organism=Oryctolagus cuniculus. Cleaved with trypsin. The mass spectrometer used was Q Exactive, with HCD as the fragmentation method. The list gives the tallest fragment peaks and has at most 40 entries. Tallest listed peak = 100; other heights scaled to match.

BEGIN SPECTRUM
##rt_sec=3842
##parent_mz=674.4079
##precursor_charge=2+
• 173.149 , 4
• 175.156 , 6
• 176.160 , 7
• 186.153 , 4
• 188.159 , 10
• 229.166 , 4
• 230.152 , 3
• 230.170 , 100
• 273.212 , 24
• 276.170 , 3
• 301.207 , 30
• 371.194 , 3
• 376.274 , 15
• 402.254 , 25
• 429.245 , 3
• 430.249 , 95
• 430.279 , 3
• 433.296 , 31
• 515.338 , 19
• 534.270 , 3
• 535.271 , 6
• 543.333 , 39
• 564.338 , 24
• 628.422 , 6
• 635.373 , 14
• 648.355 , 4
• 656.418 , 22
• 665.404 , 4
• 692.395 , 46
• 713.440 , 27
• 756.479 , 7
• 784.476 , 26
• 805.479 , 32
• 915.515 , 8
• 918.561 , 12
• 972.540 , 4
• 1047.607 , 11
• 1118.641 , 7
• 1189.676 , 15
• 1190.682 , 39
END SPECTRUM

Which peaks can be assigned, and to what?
[(376.27, "y1"), (433.30, "y2"), (564.34, "y3"), (635.37, "y4"), (692.40, "y5"), (805.48, "y6"), (918.56, "y7"), (1047.61, "y8"), (301.21, "b1"), (430.25, "b2"), (543.33, "b3"), (656.42, "b4"), (713.44, "b5"), (784.48, "b6"), (915.52, "b7"), (972.54, "b8"), (273.21, "a1"), (402.25, "a2"), (515.34, "a3"), (628.42, "a4"), (756.48, "a6"), (665.40, "prec-H2O^2"), (230.17, "whole tag")]

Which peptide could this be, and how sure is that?
[TMT6plex]-AEILGAMGK[TMT6plex] (very strong, 99%)

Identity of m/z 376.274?
Peak at m/z 376.274, assigned y1: the last residue (K), charge 1+.

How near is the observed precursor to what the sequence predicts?
The calculated m/z is 674.4072, so the error is +1.1 ppm.